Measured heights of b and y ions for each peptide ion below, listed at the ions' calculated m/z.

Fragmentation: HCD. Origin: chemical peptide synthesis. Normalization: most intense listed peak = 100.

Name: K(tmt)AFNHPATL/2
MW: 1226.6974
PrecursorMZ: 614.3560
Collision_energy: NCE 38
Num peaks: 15
132.102 2 y1
233.150 29 y2
304.187 5 y3
345.710 1 b4²⁺
401.239 36 y4
414.240 47 b5²⁺
429.302 19 b2
462.766 12 b6²⁺
498.285 17 b7²⁺
538.298 2 y5
548.809 2 b8²⁺
576.371 21 b3
652.341 1 y6
690.414 100 b4
827.473 39 b5

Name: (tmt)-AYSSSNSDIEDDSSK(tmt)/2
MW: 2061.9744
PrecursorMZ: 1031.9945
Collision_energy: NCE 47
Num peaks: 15
301.207 100 b1
376.276 23 y1
463.308 12 y2
464.271 34 b2
550.340 25 y3
551.303 19 b3
638.335 9 b4
665.367 8 y4
725.367 5 b5
780.394 3 y5
839.410 4 b6
909.436 3 y6
926.442 1 b7
1022.520 1 y7
1041.469 10 b8

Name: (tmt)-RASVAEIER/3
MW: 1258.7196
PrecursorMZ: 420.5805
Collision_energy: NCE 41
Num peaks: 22
175.119 100 y1
193.639 16 b1²⁺
209.126 1 y3²⁺
272.674 17 b3²⁺
304.162 15 y2
322.208 7 b4²⁺
357.727 24 b5²⁺
386.271 3 b1
417.246 36 y3
422.248 79 b6²⁺
457.308 1 b2
478.790 7 b7²⁺
543.311 6 b8²⁺
544.340 4 b3
546.288 29 y4
617.325 44 y5
643.409 3 b4
714.446 5 b5
716.394 6 y6
803.426 5 y7
843.489 17 b6
874.463 7 y8

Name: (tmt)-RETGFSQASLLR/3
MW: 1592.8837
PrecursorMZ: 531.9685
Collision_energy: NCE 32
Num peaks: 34
175.119 89 y1
193.639 7 b1²⁺
244.663 4 y4²⁺
258.161 16 b2²⁺
288.203 11 y2
308.684 5 b3²⁺
337.195 13 b4²⁺
344.211 2 y6²⁺
386.271 1 b1
387.727 4 y7²⁺
401.287 11 y3
410.729 17 b5²⁺
454.245 21 b6²⁺
488.319 54 y4
515.314 2 b2
518.275 60 b7²⁺
540.296 5 y10²⁺
553.793 42 b8²⁺
559.356 89 y5
597.309 100 b9²⁺
653.851 77 b10²⁺
673.383 5 b4
687.415 33 y6
710.393 37 b11²⁺
774.447 36 y7
820.451 6 b5
907.484 5 b6
921.515 6 y8
978.537 6 y9
1035.542 3 b7
1079.584 8 y10
1106.579 1 b8
1193.611 5 b9
1208.627 2 y11

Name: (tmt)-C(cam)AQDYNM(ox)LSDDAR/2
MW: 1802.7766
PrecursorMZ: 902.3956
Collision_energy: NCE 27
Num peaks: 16
175.119 11 y1
246.156 100 y2
361.183 29 y3
390.201 18 b1
461.238 8 b2
476.210 4 y4
563.242 6 y5
589.297 10 b3
676.326 4 y6
704.323 51 b4
867.387 8 b5
981.430 8 b6
1100.468 17 y9
1241.549 4 b8
1443.608 7 b10
1558.635 12 b11

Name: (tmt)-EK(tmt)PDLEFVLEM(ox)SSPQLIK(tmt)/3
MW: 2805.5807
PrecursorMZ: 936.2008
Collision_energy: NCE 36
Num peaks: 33
358.739 4 b2²⁺
359.213 3 b1
376.276 50 y1
414.281 12 y5²⁺
464.779 51 b4²⁺
489.360 32 y2
521.321 8 b5²⁺
585.842 58 b6²⁺
602.444 30 y3
659.376 100 b7²⁺
708.911 94 b8²⁺
716.471 11 b2
730.502 10 y4
765.453 42 b9²⁺
827.555 83 y5
829.974 48 b10²⁺
903.492 10 b11²⁺
914.587 19 y6
928.550 14 b4
947.008 3 b12²⁺
990.524 2 b13²⁺
1001.619 22 y7
1041.635 4 b5
1103.079 1 b15²⁺
1148.655 6 y8
1159.621 1 b16²⁺
1170.677 16 b6
1277.697 5 y9
1317.745 16 b7
1390.781 3 y10
1416.814 14 b8
1529.898 7 b9
1658.941 5 b10

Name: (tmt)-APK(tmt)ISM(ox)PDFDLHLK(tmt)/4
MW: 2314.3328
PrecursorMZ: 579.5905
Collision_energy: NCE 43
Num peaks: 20
301.207 25 b1
313.713 51 y3²⁺
370.255 9 y4²⁺
376.276 88 y1
378.263 18 b3²⁺
427.768 2 y5²⁺
434.805 14 b4²⁺
478.321 26 b5²⁺
489.360 100 y2
501.303 3 y6²⁺
551.838 12 b6²⁺
607.343 3 y8²⁺
626.419 26 y3
657.878 4 b8²⁺
739.503 4 y4
755.518 1 b3
788.926 8 b10²⁺
854.530 2 y5
1001.598 1 y6
1213.678 2 y8

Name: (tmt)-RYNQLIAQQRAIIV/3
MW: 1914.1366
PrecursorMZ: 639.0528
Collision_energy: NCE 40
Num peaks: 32
118.086 10 y1
193.639 14 b1²⁺
231.170 19 y2
275.171 3 b2²⁺
332.192 35 b3²⁺
344.254 6 y3
386.271 6 b1
396.222 100 b4²⁺
452.764 76 b5²⁺
509.306 59 b6²⁺
544.824 44 b7²⁺
549.335 3 b2
571.393 8 y5
608.854 41 b8²⁺
663.378 20 b3
672.883 20 b9²⁺
699.451 13 y6
750.933 24 b10²⁺
765.444 4 y13²⁺
786.452 14 b11²⁺
791.436 25 b4
827.510 25 y7
842.994 14 b12²⁺
898.547 82 y8
899.536 40 b13²⁺
904.520 20 b5
1011.631 39 y9
1017.604 7 b6
1088.641 7 b7
1124.715 13 y10
1216.700 3 b8
1344.759 3 b9

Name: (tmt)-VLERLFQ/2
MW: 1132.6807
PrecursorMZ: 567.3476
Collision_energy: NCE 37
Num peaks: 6
329.239 31 b1
442.323 19 b2
563.330 36 y4
571.365 100 b3
692.373 13 y5
805.457 38 y6

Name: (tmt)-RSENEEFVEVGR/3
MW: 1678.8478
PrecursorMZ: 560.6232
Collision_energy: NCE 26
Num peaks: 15
175.119 2 y1
301.677 2 b3²⁺
331.209 5 y3
358.698 1 b4²⁺
423.219 4 b5²⁺
460.251 3 y4
487.741 6 b6²⁺
559.320 3 y5
561.275 100 b7²⁺
610.809 3 b8²⁺
675.330 12 b9²⁺
706.388 4 y6
724.865 2 b10²⁺
753.375 3 b11²⁺
835.431 2 y7